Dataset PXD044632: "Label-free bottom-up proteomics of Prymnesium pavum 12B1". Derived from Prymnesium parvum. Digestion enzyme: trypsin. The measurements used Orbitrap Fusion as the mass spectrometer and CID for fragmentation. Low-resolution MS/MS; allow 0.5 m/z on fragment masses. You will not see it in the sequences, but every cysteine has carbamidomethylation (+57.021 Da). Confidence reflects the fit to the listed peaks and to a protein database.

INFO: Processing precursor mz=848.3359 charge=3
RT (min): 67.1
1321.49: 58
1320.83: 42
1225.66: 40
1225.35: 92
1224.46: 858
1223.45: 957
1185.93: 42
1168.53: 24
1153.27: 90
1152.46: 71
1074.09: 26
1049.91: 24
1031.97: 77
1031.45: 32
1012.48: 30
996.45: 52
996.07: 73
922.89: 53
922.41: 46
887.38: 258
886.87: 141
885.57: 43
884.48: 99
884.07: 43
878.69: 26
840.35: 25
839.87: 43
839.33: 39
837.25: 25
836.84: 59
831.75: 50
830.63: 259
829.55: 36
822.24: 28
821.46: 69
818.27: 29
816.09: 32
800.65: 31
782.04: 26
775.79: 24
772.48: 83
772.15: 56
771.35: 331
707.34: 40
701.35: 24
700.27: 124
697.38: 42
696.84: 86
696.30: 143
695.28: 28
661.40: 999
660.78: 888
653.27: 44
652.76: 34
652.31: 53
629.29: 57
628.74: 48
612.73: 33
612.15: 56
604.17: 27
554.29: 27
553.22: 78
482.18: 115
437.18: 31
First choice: GQEMCDHYMAPPNQLAM(ox)ACM(ox)R [near certain]
PTMs: oxidation on M17 and oxidation on M20 | Chemical formula: C101H159N31O34S6 | Theoretical neutral mass: 2541.9990 Da | Explained intensity: 47% | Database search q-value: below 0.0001 | From protein: GS catalytic domain-containing protein (AB1Y20_014018, A0AB34II45) | Residues: 255-275 | Precursor neutral mass: 2541.986 Da
Ions assigned:
* 482.18 = y3
* 553.22 = y4
* 554.29 = y4 13C
* 660.78 = y11²⁺ or b11²⁺
* 696.30 = y12²⁺
* 700.27 = y5
* 701.35 = y5 13C
* 771.35 = y6
* 772.15 = y6 13C
* 830.63 = b14²⁺
* 884.48 = y7
* 885.57 = y7 13C
* 886.87 = b15²⁺
* 922.41 = b16²⁺
* 996.07 = b17²⁺
* 1012.48 = y8
* 1031.45 = b18²⁺
* 1152.46 = b9
* 1223.45 = b10 or y10